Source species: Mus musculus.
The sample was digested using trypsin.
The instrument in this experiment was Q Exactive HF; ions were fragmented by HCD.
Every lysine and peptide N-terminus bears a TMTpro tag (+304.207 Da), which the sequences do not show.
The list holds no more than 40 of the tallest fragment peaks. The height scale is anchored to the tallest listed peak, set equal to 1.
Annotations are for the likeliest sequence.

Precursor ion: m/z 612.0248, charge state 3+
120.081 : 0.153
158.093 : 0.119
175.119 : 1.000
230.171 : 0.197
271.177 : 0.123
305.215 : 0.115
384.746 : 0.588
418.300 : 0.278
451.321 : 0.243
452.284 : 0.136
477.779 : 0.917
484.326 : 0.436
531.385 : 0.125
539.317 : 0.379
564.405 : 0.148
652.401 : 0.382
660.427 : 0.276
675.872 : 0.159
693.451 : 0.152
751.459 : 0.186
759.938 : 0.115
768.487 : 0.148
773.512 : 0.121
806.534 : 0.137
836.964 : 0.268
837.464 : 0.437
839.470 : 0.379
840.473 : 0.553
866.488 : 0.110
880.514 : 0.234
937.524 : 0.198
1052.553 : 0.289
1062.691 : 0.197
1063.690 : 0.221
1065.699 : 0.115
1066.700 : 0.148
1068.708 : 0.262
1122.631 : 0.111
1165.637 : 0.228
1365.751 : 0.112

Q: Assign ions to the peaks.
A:
  175.119 y1 +R
  484.326 y4 +PVL
  768.487 y6 +RQ
  384.746 y6^2
  477.779 y8^2 +AD
  452.284 b1 +F
  539.317 b2 +S
  652.401 b3 +I
  880.514 b5 +LD
  675.872 b9^2
  158.093 y1-NH3
  271.177 y2-NH3
  751.459 y6-NH3
  866.488 y7-NH3
  937.524 y8-NH3
  1052.553 y9-NH3
  1165.637 y10-NH3
  1365.751 y12-NH3
  120.081 immonium F
  305.215 intact tag

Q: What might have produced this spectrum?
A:
1. FSILDADRQPVLR	0.99

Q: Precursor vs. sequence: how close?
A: Compared with the calculated m/z (612.0217), the error amounts to +5.0 ppm.

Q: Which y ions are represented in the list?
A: y1, y4, y6 and y8.

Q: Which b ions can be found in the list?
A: b1, b2, b3, b5 and b9.